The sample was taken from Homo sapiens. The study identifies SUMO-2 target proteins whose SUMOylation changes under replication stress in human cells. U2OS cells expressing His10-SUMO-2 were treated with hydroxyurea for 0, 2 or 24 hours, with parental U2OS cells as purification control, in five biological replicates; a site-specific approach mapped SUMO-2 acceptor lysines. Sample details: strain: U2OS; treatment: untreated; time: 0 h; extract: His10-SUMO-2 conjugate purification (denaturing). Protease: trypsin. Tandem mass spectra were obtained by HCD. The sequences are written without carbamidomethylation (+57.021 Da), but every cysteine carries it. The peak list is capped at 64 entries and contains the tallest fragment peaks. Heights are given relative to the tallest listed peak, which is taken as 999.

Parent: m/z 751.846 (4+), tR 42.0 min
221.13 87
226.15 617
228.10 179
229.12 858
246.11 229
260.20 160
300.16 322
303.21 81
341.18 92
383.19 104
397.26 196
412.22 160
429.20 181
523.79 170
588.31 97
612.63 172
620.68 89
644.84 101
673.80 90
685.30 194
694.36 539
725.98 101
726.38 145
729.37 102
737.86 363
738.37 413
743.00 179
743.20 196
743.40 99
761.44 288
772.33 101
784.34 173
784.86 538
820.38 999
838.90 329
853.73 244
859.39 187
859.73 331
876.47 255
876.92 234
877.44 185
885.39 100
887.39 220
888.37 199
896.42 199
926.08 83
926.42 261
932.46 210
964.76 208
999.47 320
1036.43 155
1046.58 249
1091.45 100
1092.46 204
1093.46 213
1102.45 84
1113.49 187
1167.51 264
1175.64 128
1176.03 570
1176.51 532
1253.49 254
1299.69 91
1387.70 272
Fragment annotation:
m/z 260.20: y2
m/z 397.26: y3
m/z 761.44: y6
m/z 876.47: y7
m/z 1046.58: y9
m/z 523.79: y9(2+)
m/z 1175.64: y10
m/z 588.31: y10(2+)
m/z 1387.70: y12
m/z 694.36: y12(2+)
m/z 737.86: y13(2+)
m/z 838.90: y15(2+)
m/z 1176.03: y21(2+)
m/z 784.34: y21(3+)
m/z 859.39: y23(3+)
m/z 926.08: y25(3+)
m/z 229.12: b2
m/z 300.16: b3
m/z 429.20: b4
m/z 1113.49: b10
m/z 729.37: y13-NH3(2+)
m/z 1167.51: y21-NH3(2+)
m/z 685.30: int. PKPCSD
m/z 738.37: y13(2+) isotope
m/z 859.73: y23(3+) isotope
m/z 926.42: y25(3+) isotope
Peptide call: LDAEPKPCSDTNSDSPDEGLDHNIHIK, 99%
PTMs: only the fixed ones
Molecular formula: C124H194N36O49S
Monoisotopic mass: 3003.3516 Da
Intensity explained: 47%
Cleavages seen: 14 of 26
Taxon: Homo sapiens
Neutral mass: 3003.355 Da
Order not shown by the fragments: L1-D2, P5-K6, P7-D10, T11-N12, S13-D14, P16-D17, G19-L20, H22-I24, I26-K27